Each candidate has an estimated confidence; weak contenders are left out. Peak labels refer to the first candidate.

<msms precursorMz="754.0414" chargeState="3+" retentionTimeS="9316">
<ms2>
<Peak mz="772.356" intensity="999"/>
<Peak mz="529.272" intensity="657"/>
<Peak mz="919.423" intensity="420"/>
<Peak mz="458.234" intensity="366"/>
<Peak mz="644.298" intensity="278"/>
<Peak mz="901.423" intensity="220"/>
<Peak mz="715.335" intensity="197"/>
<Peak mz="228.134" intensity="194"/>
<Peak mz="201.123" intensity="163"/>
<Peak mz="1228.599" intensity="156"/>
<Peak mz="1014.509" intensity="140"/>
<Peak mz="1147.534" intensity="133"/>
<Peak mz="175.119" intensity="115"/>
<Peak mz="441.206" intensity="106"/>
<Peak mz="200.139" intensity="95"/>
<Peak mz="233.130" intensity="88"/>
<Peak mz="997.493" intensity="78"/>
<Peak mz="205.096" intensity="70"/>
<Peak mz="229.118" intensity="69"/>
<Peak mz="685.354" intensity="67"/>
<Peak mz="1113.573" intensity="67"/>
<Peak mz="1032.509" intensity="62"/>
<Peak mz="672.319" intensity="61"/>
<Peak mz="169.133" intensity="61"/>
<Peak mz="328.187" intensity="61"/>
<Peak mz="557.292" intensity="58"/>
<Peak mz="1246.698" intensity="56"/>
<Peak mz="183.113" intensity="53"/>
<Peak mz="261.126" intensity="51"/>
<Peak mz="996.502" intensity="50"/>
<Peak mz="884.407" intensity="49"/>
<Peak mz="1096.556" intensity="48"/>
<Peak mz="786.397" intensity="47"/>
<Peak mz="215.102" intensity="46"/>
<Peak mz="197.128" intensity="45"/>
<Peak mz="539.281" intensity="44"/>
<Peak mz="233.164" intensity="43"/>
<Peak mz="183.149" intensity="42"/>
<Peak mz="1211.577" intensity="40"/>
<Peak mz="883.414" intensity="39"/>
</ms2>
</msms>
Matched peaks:
mz,ion
772.356,y8+
529.272,y5+
919.423,y9+
458.234,y4+
644.298,y6+
901.423,b8+
715.335,y7+
228.134,b2+
201.123,internal-LS
1228.599,b11+
1014.509,b9+
1147.534,y11+
175.119,y1+
441.206,y4-NH3+
200.139,a2+
205.096,internal-FG
229.118,internal-DL
685.354,b6+
1113.573,b10+
1032.509,y10+
328.187,internal-DLV
557.292,b5+
183.113,internal-LS-H2O
996.502,b9-H2O+
1096.556,b10-NH3+
786.397,b7+
215.102,internal-VD
539.281,b5-H2O+
1211.577,b11-NH3+
883.414,b8-H2O+
Peptide call: INLSEQTDLVDLFGADAPGER (0.99)
Modified residues: none
Calculated mass: 2259.1019 Da
Species: Saccharomyces cerevisiae
Order not shown by the fragments: I1-N2, L3-E5, P18-E20

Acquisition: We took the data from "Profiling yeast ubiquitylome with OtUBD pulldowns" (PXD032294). The specimen is from Saccharomyces cerevisiae. Experimental condition: material: whole cell lysate, affinity pulldown eluate; medium: YPD; time: mid-exponential phase. The peptides result from digestion with trypsin. Measurements were performed with Q Exactive as the instrument.